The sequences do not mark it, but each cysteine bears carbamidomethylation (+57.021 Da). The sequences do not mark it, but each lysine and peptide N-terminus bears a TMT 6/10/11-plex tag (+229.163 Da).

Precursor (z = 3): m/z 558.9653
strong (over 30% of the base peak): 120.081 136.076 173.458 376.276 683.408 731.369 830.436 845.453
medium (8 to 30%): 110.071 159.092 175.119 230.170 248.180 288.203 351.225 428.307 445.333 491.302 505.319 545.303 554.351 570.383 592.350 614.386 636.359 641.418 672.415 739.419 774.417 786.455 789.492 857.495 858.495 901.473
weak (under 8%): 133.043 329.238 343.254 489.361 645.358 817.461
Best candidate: VVWCAVGEQELR [0.99]
Mods: only the fixed ones
Chemical formula: C71[13C]4H120N19[15N]O21S
Calculated monoisotopic mass: 1673.8762 Da
Protein's organism: Homo sapiens
Order not shown by the fragments: G7-E8, Q9-E10
Fragment annotation:
175.119	y1
288.203	y2
545.303	y4
731.369	y6
830.436	y7
901.473	y8
329.238	b1
428.307	b2
614.386	b3
774.417	b4
845.453	b5
817.461	a5
133.043	C(cam) immonium
159.092	W immonium
230.170	intact tag

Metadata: Sample: Homo sapiens. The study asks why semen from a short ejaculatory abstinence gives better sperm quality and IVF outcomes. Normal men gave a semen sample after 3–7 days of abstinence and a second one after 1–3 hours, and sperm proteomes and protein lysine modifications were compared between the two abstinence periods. Sample conditions: material: sperm from semen; clinical group: normal. Proteins were digested with trypsin. Fragmentation: HCD; instrument: Orbitrap Fusion.